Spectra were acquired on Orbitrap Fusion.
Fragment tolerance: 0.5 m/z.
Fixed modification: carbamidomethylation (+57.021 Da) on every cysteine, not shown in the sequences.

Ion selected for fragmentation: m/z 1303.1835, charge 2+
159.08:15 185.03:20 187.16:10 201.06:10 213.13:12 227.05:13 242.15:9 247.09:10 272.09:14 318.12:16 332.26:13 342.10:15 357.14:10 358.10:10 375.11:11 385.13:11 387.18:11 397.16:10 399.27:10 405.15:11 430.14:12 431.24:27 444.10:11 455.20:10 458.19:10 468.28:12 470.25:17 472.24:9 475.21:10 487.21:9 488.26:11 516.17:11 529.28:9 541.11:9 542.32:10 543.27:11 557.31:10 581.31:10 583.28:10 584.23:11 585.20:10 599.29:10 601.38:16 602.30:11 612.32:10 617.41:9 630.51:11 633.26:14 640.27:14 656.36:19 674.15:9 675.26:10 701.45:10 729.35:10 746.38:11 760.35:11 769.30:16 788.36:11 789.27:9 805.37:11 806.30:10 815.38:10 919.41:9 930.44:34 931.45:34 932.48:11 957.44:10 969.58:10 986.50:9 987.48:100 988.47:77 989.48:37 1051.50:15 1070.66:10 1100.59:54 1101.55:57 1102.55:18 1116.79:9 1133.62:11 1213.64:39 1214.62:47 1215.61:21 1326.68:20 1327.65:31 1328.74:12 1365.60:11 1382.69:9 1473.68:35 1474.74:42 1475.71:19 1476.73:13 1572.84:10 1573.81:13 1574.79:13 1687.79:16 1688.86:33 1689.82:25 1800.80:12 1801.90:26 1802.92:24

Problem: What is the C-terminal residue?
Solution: Arginine, symbol R.

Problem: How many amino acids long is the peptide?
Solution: Length: 23 residues.

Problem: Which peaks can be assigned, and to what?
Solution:
y1: 185.03
b2: 318.12
y2: 332.26
b3-H2O: 387.18
b3: 405.15
y3: 431.24
b4-H2O: 516.17
y5: 633.26
b6-H2O: 674.15
y6-NH3: 729.35
y6: 746.38
b7: 805.37
y7-H2O: 815.38
y8: 930.44
y9: 987.48
y9 13C: 988.47
y10: 1100.59
y20²⁺: 1101.55
y11: 1213.64
y12: 1326.68
y13: 1473.68
y14: 1572.84
y15: 1687.79

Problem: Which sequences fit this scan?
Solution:
1) WMSETGIIDVFLLLGPSISDVFR[+10.0083] (99%)

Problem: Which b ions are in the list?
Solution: b2, b3 and b7.